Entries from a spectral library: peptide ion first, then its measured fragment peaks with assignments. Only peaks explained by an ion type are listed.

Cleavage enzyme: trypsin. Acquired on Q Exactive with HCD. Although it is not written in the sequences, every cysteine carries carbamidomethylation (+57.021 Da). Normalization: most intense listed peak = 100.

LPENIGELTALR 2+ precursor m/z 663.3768
143.118;15% int IG-CO
158.093;4% y1-NH3
171.112;9% int IG
175.119;21% y1
183.149;16% a2
197.128;7% int LT-H2O
199.108;18% int PE-CO
200.139;3% int NI-CO
211.144;15% b2
215.139;4% int LT
227.102;26% int PE
228.134;5% int NI
244.093;6% int EN
288.202;4% y2
322.177;5% b3-H2O
340.186;7% b3
341.145;38% int PEN
359.238;5% y3
426.233;14% a4
437.204;6% b4-NH3
454.228;27% b4
460.287;11% y4
539.318;11% a5
567.315;4% b5
573.372;18% y5
597.827;5% y11-H2O 2+
598.322;11% y11-NH3 2+
606.832;26% y11 2+
702.415;11% y6
759.436;100% y7
872.520;24% y8
986.562;44% y9
1097.591;3% y10-H2O
1098.568;5% y10-NH3
1115.604;34% y10
1212.656;9% y11
P(correct): 99%

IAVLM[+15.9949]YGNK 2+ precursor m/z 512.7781
129.102;52% y1-H2O
130.086;20% y1-NH3
136.075;92% Y immonium
147.113;40% y1
157.133;90% a2
185.128;100% b2
185.165;15% int VL-CO
213.160;9% int VL
261.126;12% int LM[+15.9949]
261.156;9% y2
284.197;15% b3
318.178;18% y3
481.239;39% y4
564.280;28% y5-CH4SO
628.275;31% y5
677.361;35% y6-CH4SO
741.358;37% y6
776.429;42% y7-CH4SO
840.425;31% y7
847.468;36% y8-CH4SO
911.460;38% y8
P(correct): 99%

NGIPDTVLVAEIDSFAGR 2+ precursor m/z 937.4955
144.077;12% a2
172.071;100% b2
175.118;13% y1
213.086;15% int PD
229.118;8% int ID
257.161;11% a3
268.128;18% b3-NH3
285.155;82% b3
296.123;21% int PDT-H2O
314.134;38% int PDT
413.205;24% int PDTV
526.285;26% int PDTVL
537.278;48% y5
625.350;11% int PDTVLV
652.300;13% y6
765.383;21% y7
894.428;18% y8
965.466;74% y9
1064.536;56% y10
1177.618;49% y11
1276.674;12% y12
1377.720;11% y13
1589.815;87% y15
P(correct): 90%